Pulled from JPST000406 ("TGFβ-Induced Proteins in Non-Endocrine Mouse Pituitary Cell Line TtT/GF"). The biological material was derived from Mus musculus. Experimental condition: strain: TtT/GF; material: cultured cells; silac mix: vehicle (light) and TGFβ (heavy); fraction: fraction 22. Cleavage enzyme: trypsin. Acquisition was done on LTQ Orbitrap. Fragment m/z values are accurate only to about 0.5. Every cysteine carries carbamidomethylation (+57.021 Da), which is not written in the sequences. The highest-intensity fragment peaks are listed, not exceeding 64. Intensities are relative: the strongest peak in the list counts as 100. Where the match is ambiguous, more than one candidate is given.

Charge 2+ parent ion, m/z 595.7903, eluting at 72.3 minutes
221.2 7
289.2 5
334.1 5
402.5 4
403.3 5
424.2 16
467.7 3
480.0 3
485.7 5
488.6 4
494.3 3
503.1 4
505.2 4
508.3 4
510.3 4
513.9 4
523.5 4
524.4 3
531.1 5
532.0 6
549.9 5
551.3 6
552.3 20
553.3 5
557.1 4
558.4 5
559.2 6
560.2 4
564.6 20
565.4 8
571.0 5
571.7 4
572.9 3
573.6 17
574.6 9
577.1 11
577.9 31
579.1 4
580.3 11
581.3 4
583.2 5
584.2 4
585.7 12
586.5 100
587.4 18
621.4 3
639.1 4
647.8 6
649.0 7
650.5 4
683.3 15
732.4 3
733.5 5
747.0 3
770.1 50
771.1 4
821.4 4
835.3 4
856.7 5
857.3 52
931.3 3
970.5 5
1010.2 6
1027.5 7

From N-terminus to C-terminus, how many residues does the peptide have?
Residue count: 10.

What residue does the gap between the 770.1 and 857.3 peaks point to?
Taking the difference yields 87.2, in agreement with serine (S), residue mass 87.0.

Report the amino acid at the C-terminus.
Residue: arginine (R).

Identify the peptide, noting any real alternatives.
YGLSSMQGWR[Label:13C(6)]
P(correct): 99%
Other candidates: none found

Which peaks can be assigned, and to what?
| m/z | ion |
|---|---|
| 334.1 | b3 |
| 424.2 | y3 |
| 485.7 | y8++ |
| 508.3 | b5 |
| 552.3 | y4 |
| 553.3 | y4 isotope |
| 586.5 | precursor-H2O++ |
| 683.3 | y5 |
| 770.1 | y6 |
| 771.1 | y6 isotope |
| 857.3 | y7 |
| 970.5 | y8 |
| 1027.5 | y9 |

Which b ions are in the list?
b3 and b5.